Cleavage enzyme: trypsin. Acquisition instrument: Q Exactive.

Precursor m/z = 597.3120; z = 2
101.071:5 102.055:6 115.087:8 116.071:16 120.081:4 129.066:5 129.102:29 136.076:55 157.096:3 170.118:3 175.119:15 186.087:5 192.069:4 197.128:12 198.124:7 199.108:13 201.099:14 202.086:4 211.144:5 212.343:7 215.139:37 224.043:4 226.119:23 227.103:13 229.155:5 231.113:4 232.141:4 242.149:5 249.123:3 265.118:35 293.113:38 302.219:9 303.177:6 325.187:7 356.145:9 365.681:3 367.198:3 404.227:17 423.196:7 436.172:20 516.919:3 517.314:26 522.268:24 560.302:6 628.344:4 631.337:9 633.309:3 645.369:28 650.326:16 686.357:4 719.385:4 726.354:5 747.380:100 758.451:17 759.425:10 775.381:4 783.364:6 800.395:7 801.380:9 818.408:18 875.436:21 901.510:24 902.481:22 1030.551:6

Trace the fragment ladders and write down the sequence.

The precursor ion at m/z 597.3120 carries charge 2+, so its neutral mass is 1192.609 Da.

y fragments, read from the C-terminus, starting with one water and one proton (19.018):
y1 175.119: +156.101 = R
y2 232.141: +57.022 = G
y3 303.177: +71.036 = A
y4 404.227: +101.050 = T
y5 517.314: +113.087 = L/I
y6 645.369: +128.055 = Q
y7 758.451: +113.082 = L/I
y8 901.510: +143.059 = E(+14.02)
y9 1030.551: +129.041 = E
Last y -> MH+ (whole peptide): 163.07 = Y

b series | from N-terminus | start H+ (1.007):
b2 293.113: +292.106 = a gap that may be E + Y (this step gives no order)
b3 436.172: +143.059 = E(+14.02)

matched_peptide = YEE[Methyl]LQITAGR; calculated_mass = 1192.609 Da. The masses do not tell L from I, so that choice is not read from the ladders.

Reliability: highly likely, 90%
Fragment ions: 175.119 y1, 232.141 y2, 303.177 y3, 404.227 y4, 517.314 y5, 645.369 y6, 758.451 y7, 901.510 y8, 1030.551 y9, 293.113 b2, 436.172 b3, 628.344 y6-NH3, 265.118 a2, 101.071 Q immonium, 102.055 E immonium, 136.076 Y immonium